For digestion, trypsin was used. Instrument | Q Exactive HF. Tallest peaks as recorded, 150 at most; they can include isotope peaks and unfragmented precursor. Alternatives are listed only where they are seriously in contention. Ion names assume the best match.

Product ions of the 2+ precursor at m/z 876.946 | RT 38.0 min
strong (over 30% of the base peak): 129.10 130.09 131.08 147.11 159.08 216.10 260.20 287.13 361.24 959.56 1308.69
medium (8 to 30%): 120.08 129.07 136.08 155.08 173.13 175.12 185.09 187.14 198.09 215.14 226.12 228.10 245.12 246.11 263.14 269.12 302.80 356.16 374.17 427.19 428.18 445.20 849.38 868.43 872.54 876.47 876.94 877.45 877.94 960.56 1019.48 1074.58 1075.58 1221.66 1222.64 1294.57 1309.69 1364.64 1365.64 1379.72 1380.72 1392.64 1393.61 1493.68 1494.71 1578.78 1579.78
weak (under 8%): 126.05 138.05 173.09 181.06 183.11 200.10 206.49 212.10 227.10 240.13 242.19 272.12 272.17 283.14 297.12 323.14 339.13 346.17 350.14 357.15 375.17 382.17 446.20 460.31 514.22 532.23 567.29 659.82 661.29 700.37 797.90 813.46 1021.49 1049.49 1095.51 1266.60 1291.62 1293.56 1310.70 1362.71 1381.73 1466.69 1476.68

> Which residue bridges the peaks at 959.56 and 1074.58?
Observed difference: 115.02. Matching residue: aspartate (D). Residue mass: 115.03.

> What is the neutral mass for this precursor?
1751.877 Da, the result of (m/z minus 1.00728) times 2.

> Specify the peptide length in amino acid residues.
17 amino acid residues.

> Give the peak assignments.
[(120.08, "imm F"), (129.10, "y1-H2O+"), (130.09, "y1-NH3+"), (131.08, "a2+"), (147.11, "y1+"), (159.08, "b2+"), (187.14, "internal-TI-CO"), (198.09, "internal-SQ-H2O"), (200.10, "internal-QA"), (215.14, "internal-TI"), (216.10, "internal-SQ"), (228.10, "b3-H2O+"), (242.19, "y2-H2O+"), (246.11, "b3+"), (260.20, "y2+"), (269.12, "internal-ASQ-H2O"), (287.13, "internal-ASQ"), (346.17, "a4+"), (350.14, "internal-SFD"), (356.16, "b4-H2O+"), (361.24, "y3+"), (374.17, "b4+"), (375.17, "b4+ 13C"), (427.19, "b5-H2O+"), (428.18, "b5-NH3+"), (445.20, "b5+"), (446.20, "b5+ 13C"), (460.31, "y4+"), (514.22, "b6-H2O+"), (532.23, "b6+"), (661.29, "b7-H2O+"), (797.90, "y15++"), (868.43, "p-NH3++"), (872.54, "y8+"), (876.94, "p++"), (959.56, "y9+"), (960.56, "y9+ 13C"), (1074.58, "y10+"), (1075.58, "y10+ 13C"), (1221.66, "y11+"), (1293.56, "b13+"), (1294.57, "b13+ 13C"), (1308.69, "y12+"), (1309.69, "y12+ 13C"), (1310.70, "y12+ 13C2"), (1362.71, "y13-NH3+"), (1364.64, "a14+"), (1365.64, "a14+ 13C"), (1379.72, "y13+"), (1380.72, "y13+ 13C"), (1381.73, "y13+ 13C2"), (1392.64, "b14+"), (1476.68, "b15-NH3+"), (1493.68, "b15+")]

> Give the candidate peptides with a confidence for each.
SASQASFDSGRQAVTIK (prob. 99%)

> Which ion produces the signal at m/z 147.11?
Ion y1+ is the peak at m/z 147.11: the last residue (K), charge 1+.

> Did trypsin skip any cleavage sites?
Missed sites: 1, after R11.

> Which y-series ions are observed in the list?
y1, y2, y3, y4, y8, y9, y10, y11, y12, y13 and y15.

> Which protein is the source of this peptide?
Probable alpha/beta-glucosidase agdC (CNMCM8927_002311, A0AAN5YHX0, Aspergillus lentulus), residues 851 to 867 (other genes whose proteins hold it: 1).